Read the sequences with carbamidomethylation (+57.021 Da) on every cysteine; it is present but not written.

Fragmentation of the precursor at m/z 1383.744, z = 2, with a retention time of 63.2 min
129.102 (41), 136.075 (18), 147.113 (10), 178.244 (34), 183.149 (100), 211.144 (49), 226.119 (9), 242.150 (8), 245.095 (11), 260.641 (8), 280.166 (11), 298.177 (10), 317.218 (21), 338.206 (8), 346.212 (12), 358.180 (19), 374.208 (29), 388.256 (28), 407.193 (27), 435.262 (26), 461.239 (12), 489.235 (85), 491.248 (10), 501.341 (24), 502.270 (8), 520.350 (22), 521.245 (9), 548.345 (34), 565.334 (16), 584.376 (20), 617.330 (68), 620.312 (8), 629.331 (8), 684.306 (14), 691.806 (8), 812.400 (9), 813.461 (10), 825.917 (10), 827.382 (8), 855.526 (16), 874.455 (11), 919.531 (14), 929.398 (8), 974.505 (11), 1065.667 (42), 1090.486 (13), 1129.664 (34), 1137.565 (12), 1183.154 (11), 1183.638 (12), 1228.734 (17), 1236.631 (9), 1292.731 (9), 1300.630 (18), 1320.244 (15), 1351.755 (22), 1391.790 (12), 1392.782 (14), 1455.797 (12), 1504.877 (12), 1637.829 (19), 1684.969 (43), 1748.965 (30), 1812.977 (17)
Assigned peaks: y1 (147.113), y3 (317.218), y4 (388.256), y5 (501.341), y9 (919.531), y11 (1129.664), y12 (1292.731), y13 (1455.797), y16 (1812.977), b3 (338.206), b4 (435.262), b5 (548.345), b13 (1637.829), y1-H2O (129.102), y6-CH4SO (584.376), y9-CH4SO (855.526), y11-CH4SO (1065.667), y12-CH4SO (1228.734), y13-CH4SO (1391.790), y14-CH4SO (1504.877), y16-CH4SO (1748.965), a5 (520.350), parent-CH4SO^2+ (1351.755), internal LAG (242.150), internal PIS-H2O (280.166), internal PIS (298.177), internal PM[Oxidation]I (358.180), internal PIY (374.208), internal YDK (407.193), internal YPIS (461.239), internal PIYD (489.235), internal PM[Oxidation]IY (521.245), internal PIYDK (617.330), internal PISALM[Oxidation] (629.331), internal PM[Oxidation]IYY (684.306), Y immonium (136.075), y13-CH4SO isotope (1392.782)
Proposed peptides: {"[Gln->pyro-Glu]-QLIPIYDKPM[Oxidation]IYYPISALM[Oxidation]LAGIK": 0.50, "[Gln->pyro-Glu]-QLIPIYDKPM[Oxidation]IYYPISALM[Oxidation]IAGIK": 0.50}
The sequence fits with Ile and with Leu.

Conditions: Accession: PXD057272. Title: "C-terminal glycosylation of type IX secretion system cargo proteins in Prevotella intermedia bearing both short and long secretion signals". The sample material stems from Prevotella intermedia ATCC 25611 = DSM 20706. Experimental condition: strain: ATCC 25611; medium: brain-heart infusion and tryptic soy broth with hemin, vitamin K and cysteine; time: 24 h growth. The protease here was trypsin. The instrument in this experiment was Orbitrap Fusion Lumos.